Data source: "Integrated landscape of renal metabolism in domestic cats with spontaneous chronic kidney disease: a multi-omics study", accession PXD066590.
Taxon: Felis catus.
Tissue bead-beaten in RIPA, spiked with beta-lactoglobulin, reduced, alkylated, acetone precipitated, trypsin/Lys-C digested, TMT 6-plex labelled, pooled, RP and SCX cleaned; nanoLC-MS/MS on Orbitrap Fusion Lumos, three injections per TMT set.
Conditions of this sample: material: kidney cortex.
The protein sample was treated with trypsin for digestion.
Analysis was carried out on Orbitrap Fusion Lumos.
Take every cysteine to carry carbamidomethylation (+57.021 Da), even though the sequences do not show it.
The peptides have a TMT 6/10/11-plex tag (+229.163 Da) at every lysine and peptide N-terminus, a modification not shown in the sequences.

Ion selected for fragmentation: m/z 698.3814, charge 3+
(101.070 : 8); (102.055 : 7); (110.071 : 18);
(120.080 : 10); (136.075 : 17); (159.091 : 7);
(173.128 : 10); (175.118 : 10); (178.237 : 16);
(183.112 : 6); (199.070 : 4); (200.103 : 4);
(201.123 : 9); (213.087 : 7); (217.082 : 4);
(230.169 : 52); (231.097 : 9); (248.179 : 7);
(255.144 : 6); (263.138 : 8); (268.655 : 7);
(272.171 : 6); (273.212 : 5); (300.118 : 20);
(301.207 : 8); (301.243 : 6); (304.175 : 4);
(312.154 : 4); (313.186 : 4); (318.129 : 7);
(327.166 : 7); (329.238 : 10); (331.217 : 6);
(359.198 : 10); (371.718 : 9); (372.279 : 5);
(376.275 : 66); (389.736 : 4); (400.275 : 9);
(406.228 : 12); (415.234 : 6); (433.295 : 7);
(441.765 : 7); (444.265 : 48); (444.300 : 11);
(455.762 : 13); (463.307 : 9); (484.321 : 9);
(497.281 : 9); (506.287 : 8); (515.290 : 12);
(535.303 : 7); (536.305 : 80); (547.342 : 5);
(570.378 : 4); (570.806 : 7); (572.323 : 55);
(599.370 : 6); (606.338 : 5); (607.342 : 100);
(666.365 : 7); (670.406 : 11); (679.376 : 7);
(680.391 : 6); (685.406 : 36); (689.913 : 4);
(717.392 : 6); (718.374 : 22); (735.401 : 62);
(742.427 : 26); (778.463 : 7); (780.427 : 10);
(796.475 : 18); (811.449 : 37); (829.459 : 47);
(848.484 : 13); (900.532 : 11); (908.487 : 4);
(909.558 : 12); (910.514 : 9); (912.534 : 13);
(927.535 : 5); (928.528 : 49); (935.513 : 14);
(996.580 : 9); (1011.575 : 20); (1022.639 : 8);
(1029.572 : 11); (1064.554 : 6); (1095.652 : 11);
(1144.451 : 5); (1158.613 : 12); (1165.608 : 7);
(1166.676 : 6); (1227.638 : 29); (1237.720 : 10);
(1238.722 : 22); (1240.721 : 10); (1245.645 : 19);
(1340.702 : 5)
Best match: VN[Deamidated]QIGSVTESLQACK
Conf.: 0.70
Alternatives: VN[Deamidated]QIGSVTESIQACK, probability 0.25
I/L variants: identical fragment masses.
Neutral mass: 2092.122 Da
Fragment annotation (best match):
immonium Q	101.070
immonium E	102.055
int(VT-CO)	173.128
int(VT-H2O)	183.112
int(ES-H2O)	199.070
int(QA)	200.103
int(VT)	201.123
int(TE-H2O)	213.087
int(ES)	217.082
cleaved tag	230.169
int(TE)	231.097
y2^2	268.655
int(TES-H2O)	300.118
a1	301.243
y3^2	304.175
int(LQA)	313.186
int(TES)	318.129
b1	329.238
y1	376.275
b2	444.265
y2	536.305
b3	572.323
y3	607.342
b4	685.406
y4-H2O	717.392
y4-NH3	718.374
y4	735.401
b5	742.427
b6-H2O	811.449
b6	829.459
y5	848.484
a7	900.532
b7-H2O	910.514
b7	928.528
y6	935.513
b8	1029.572
y7	1064.554
b9	1158.613
y8	1165.608
b10-H2O	1227.638
b10	1245.645